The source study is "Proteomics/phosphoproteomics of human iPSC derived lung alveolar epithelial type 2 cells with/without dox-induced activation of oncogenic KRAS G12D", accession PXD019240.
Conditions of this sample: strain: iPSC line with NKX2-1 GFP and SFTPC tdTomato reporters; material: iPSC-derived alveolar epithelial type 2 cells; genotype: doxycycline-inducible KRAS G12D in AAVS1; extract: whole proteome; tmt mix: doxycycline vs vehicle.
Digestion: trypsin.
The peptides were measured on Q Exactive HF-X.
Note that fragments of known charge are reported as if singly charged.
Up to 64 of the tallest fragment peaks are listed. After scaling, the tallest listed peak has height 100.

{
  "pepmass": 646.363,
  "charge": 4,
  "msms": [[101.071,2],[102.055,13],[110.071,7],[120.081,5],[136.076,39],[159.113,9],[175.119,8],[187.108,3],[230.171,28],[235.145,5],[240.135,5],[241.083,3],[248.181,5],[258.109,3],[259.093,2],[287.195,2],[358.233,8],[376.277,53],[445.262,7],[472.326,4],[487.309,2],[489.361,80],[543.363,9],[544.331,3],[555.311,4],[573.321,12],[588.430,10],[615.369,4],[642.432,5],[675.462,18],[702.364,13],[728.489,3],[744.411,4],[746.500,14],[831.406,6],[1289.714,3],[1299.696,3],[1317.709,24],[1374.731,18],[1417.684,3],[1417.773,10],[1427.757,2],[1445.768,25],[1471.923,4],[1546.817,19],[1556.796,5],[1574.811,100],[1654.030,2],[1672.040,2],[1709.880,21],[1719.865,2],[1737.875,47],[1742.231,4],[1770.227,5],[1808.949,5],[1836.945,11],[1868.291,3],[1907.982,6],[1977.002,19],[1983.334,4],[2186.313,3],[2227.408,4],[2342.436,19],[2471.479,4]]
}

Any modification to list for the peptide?
The answer is yes: a TMT 6/10/11-plex tag on the N-terminus, a TMT 6/10/11-plex tag on K8 and a TMT 6/10/11-plex tag on K18.

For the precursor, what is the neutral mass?
Taking the proton mass 1.00728 off the m/z and then multiplying by 4 gives 2581.423 Da.

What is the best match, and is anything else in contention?
[TMT6plex]-GASQEEEK[TMT6plex]GAEYVASVLK[TMT6plex]
ID confidence: 99%

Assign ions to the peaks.
1574.811 is b11, 489.361 is y2, 376.277 is y1, 1737.875 is b12, 136.076 is imm(Y), 230.171 is cleaved tag, 1445.768 is b10, 1317.709 is b8, 1709.880 is a12, 1977.002 is b15-H2O, 1546.817 is a11, 675.462 is y4, 1374.731 is b9, 746.500 is y5, 702.364 is b5, 102.055 is imm(E), 573.321 is b4, 1836.945 is b13, 588.430 is y3, 1417.773 is a10, 159.113 is internal-SV-CO, 358.233 is b2, 445.262 is b3, 1907.982 is b14, 831.406 is b6, 1556.796 is b11-H2O, 1808.949 is a13, 615.369 is internal-EK[TMT6plex]GA, 555.311 is b4-H2O, 241.083 is internal-EE-H2O, 1289.714 is a8, 544.331 is internal-EK[TMT6plex]G, 187.108 is internal-SV, 258.109 is internal-QE, 728.489 is y5-H2O, 1299.696 is b8-H2O, 101.071 is imm(Q), 1719.865 is b12-H2O, 287.195 is b1, 1427.757 is b10-H2O, 259.093 is internal-EE, 487.309 is internal-EK[TMT6plex]

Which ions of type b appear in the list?
b1, b2, b3, b4, b5, b6, b8, b9, b10, b11, b12, b13 and b14.